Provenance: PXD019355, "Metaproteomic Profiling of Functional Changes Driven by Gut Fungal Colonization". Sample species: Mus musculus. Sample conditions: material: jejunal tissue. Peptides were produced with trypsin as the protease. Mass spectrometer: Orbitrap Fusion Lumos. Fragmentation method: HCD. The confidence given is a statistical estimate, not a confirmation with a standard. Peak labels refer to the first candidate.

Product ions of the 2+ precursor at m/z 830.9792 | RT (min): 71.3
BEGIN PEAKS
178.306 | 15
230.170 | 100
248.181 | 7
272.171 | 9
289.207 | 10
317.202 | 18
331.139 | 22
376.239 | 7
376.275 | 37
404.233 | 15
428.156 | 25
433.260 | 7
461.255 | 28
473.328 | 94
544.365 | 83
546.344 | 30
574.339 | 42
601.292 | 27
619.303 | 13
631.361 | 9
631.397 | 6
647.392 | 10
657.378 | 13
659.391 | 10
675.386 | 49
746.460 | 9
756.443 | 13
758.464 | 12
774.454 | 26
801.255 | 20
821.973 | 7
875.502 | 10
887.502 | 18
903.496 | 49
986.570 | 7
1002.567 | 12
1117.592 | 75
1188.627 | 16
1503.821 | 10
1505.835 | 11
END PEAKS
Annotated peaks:
230.17: whole tag
289.21: a1
317.20: b1
376.24: a2
376.28: y1
404.23: b2
433.26: a3
461.26: b3
473.33: y2
544.37: y3
546.34: a4
574.34: b4
647.39: a5
657.38: b5-H2O
659.39: y4
675.39: b5
746.46: a6
756.44: b6-H2O
758.46: y5
774.45: b6
821.97: precursor-H2O²⁺
875.50: a7
887.50: y6
903.50: b7
986.57: y7
1002.57: b8
1117.59: b9
1188.63: b10
Proposed sequence: [TMT6plex]-SSGLTVEVDAPK[TMT6plex]
Estimated confidence: near certain
Not ruled out: n/a
Elemental formula: C67[13C]8H127N15[15N]2O24
Theoretical neutral mass: 1659.9449 Da
Precursor mass error: -0.6 ppm
Share of listed intensity explained: 82%
Source protein: Keratin, type I cytoskeletal 18 (Krt18, P05784)
Protein positions: 223-234
Species: Mus musculus
Specificity: one end was not made by the enzyme
Order taken from the database: none